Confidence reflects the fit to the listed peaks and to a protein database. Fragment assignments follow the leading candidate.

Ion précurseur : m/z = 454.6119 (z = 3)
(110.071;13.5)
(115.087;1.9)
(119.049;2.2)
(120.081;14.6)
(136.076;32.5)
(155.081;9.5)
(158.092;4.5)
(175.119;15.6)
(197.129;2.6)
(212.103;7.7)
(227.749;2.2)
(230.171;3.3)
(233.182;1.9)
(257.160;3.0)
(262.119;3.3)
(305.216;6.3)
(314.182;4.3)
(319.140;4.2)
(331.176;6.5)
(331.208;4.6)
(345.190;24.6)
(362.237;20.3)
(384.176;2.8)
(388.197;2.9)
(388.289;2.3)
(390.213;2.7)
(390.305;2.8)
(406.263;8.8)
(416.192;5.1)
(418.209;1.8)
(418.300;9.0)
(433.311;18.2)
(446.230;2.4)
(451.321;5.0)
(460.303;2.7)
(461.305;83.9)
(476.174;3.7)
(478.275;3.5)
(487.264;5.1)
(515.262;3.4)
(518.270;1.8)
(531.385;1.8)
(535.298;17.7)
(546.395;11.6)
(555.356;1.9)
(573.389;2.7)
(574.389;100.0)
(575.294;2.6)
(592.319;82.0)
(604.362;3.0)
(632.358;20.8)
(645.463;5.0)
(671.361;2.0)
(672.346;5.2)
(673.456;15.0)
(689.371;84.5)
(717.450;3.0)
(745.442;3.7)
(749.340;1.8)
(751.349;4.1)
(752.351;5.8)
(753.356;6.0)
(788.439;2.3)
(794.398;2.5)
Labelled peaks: 175.119 (y1 +R); 331.208 (y3 +GV); 478.275 (y4 +F); 535.298 (y5 +G); 592.319 (y6 +G); 689.371 (y7 +P); 345.190 (y7++); 788.439 (y8 +V); 362.237 (b1 +[TMTpro]-G); 461.305 (b2 +V); 574.389 (b3 +L); 673.456 (b4 +V); 158.092 (y1-NH3); 257.160 (y2-NH3); 314.182 (y3-NH3); 518.270 (y5-NH3); 575.294 (y6-NH3); 672.346 (y7-NH3); 433.311 (a2); 546.395 (a3); 645.463 (a4); 155.081 (PG internal); 197.129 (VP internal); 212.103 (PGG internal); 262.119 (GGF internal); 319.140 (GGFG internal); 416.192 (PGGFG internal); 515.262 (PGGFGV internal); 120.081 (imm. F); 305.216 (tag ion)
Match: [TMTpro]-GVLVPGGFGVR
Assignment confidence: very strong
PTMs: a TMTpro tag on the N-terminus | Formula: C57[13C]7H105N15[15N]2O15 | Intensity explained: 76% | Backbone bonds with an ion: 9 of 10 | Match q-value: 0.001 | Taxon: Homo sapiens | Measured neutral mass: 1360.814 Da | Termini: one end was not made by the enzyme

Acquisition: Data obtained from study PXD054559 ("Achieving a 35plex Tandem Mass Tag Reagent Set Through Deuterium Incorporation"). Sample species: Homo sapiens. Recorded for this sample: material: cells. Proteolytic enzyme: trypsin. The peptide ions were fragmented by HCD.